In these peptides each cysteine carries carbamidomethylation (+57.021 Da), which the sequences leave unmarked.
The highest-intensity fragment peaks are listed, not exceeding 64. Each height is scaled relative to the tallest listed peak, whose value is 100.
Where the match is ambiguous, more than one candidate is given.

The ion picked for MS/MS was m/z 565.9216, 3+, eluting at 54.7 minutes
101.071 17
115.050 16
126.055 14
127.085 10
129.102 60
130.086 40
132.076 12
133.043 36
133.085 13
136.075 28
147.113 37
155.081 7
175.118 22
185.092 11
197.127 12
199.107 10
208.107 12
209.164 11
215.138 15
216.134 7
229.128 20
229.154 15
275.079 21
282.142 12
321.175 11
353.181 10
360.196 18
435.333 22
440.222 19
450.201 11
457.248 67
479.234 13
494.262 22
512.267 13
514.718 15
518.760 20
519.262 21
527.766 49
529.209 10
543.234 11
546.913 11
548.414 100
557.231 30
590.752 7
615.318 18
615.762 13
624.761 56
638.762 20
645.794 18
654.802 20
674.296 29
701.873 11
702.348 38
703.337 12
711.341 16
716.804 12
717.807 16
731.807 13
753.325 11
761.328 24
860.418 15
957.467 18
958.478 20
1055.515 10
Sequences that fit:
1) GGCITLISSEGYVSSK plus a calcium ion in place of two protons (+37.947 Da), site not determined | 35%
Ion assignments: 115.050 -> b2 | 129.102 -> y1-H2O | 130.086 -> y1-NH3 | 133.043 -> immonium C(cam) | 136.075 -> immonium Y | 147.113 -> y1 | 216.134 -> y2-H2O | 275.079 -> b3 | 321.175 -> y3 | 546.913 -> y15+++ | 645.794 -> y12-H2O++ | 654.802 -> y12++ | 711.341 -> y13++

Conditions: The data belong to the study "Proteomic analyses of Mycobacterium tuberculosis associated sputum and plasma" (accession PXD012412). The study covers Mycobacterium tuberculosis and Homo sapiens. Experimental condition: extract: FASP tryptic digest. The digestion used trypsin. MS/MS on Q Exactive, fragmentation by HCD.